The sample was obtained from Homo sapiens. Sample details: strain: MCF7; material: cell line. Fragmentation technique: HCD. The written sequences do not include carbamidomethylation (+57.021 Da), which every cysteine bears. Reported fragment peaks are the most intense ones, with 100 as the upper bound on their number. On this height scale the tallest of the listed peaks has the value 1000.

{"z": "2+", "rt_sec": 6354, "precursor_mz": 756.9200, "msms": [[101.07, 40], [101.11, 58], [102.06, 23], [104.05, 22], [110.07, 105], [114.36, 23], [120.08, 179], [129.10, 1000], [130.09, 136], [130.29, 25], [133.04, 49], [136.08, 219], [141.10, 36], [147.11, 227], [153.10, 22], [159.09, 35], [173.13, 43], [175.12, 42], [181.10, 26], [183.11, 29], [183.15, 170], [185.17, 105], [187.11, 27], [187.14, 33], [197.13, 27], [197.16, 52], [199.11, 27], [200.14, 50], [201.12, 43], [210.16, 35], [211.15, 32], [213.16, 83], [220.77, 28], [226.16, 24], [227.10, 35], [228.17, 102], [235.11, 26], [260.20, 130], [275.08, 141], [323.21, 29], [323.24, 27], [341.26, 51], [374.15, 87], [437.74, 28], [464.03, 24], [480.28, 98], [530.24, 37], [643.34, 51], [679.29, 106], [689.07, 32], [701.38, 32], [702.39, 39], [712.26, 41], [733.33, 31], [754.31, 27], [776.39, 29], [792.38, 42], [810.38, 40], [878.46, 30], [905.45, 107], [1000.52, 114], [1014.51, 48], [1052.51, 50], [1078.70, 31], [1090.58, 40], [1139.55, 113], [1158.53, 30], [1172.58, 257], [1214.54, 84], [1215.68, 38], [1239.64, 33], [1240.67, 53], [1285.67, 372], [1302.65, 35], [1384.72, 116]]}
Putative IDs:
- KVLGTEELYGYLK | 0.99
Molecular formula: C71H113N15O21 | Calculated monoisotopic mass: 1511.8235 Da | Precursor mass error: +1.3 ppm | Intensity explained: 51% | Bonds covered: 9 of 12 | Species: Homo sapiens | Precursor neutral mass: 1511.825 Da | Residues the ladder does not order: G4-T5, E6-L8
Fragment annotation:
y1 147.11
y2 260.20
y4 480.28
y5 643.34
y8 1014.51
y10 1172.58
y11 1285.67
y12 1384.72
b2 228.17
b3 341.26
b10 1090.58
y1-H2O 129.10
y1-NH3 130.09
b2-H2O 210.16
b2-NH3 211.15
b3-H2O 323.24
a1 101.11
immonium E 102.06
immonium Y 136.08